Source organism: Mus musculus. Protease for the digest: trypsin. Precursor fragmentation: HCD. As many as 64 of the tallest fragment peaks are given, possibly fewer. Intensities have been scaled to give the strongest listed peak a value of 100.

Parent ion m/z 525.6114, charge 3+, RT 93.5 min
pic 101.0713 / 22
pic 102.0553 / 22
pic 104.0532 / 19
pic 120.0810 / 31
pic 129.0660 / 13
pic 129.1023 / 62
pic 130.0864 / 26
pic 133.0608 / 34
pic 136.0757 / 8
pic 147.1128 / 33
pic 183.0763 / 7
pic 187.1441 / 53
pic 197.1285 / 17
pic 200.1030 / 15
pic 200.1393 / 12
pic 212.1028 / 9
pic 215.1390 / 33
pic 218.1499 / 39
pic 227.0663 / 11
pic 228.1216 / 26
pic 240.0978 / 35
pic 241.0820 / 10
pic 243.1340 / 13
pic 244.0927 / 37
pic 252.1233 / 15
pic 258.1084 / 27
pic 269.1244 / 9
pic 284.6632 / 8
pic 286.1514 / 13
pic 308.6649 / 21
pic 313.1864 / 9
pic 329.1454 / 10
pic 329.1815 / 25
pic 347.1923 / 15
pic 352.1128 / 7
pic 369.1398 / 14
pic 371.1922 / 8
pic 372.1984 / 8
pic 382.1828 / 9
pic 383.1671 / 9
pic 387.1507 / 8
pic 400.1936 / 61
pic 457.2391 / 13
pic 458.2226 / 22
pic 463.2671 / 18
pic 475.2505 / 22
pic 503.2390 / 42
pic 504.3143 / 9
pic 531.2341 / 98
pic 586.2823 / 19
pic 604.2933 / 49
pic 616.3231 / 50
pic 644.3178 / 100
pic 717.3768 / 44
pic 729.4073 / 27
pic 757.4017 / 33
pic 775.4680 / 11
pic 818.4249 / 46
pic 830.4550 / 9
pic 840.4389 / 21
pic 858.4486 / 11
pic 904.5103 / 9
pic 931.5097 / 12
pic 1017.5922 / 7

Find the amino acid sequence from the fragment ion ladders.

For the precursor at m/z 525.6114 in charge state 3+, the neutral mass is 1573.812 Da.

The y series is read from the C-terminus and starts from water plus a proton (19.018):
y1 147.1128: +128.0950 = K
y2 218.1499: +71.0371 = A
y3 347.1923: +129.0424 = E
y4 475.2505: +128.0582 = Q
y5 604.2933: +129.0428 = E
y6 717.3768: +113.0835 = L/I
y7 818.4249: +101.0481 = T
y8 931.5097: +113.0848 = L/I
End of the y ladder to MH+: 643.31 = an unassigned stretch

Starting from a proton (1.007), the b series reads from the N-terminus:
b2 286.1514: +285.1441 = a gap that fits E + R, or V + W (order open)
b3 400.1936: +114.0422 = N
b4 531.2341: +131.0405 = M
b5 644.3178: +113.0837 = L/I
b6 757.4017: +113.0839 = L/I
b7 858.4486: +101.0469 = T

These steps get as far as [gap 285.1441]NMLLTLEQEAK, leaving the gaps open. Any L could be I.

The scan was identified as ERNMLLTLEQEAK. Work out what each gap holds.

Gap 285.1441 -> ER (285.144)
Whole peptide: calculated 1573.813 Da, measured 1573.812.

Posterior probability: 0.99
Assigned peaks:
imm(Q): 101.0713
a1: 102.0553
imm(M): 104.0532
y1-18: 129.1023
y1-17: 130.0864
y1: 147.1128
int. LT-28: 187.1441
int. LT-18: 197.1285
y2-18: 200.1393
int. LT: 215.1390
y2: 218.1499
int. EQ-18: 240.0978
int. LE: 243.1340
int. EQ: 258.1084
b2-17: 269.1244
b2: 286.1514
int. QEA: 329.1454
y3-18: 329.1815
y3: 347.1923
int. EQE-18: 369.1398
int. LEQ: 371.1922
a3: 372.1984
b3-18: 382.1828
b3-17: 383.1671
int. EQE: 387.1507
b3: 400.1936
y4-18: 457.2391
y4-17: 458.2226
y4: 475.2505
a4: 503.2390
b4: 531.2341
y5-18: 586.2823
y5: 604.2933
a5: 616.3231
b5: 644.3178
y6: 717.3768
a6: 729.4073
b6: 757.4017
y7: 818.4249
a7: 830.4550
b7-18: 840.4389
b7: 858.4486
y8: 931.5097
Another precursor seems to contribute: DQIAQLEASLSAAKK, 3+, precursor 524.96. Ions: b2 244.0927, y5 504.3143, y8 775.4680, y9 904.5103, y10 1017.5922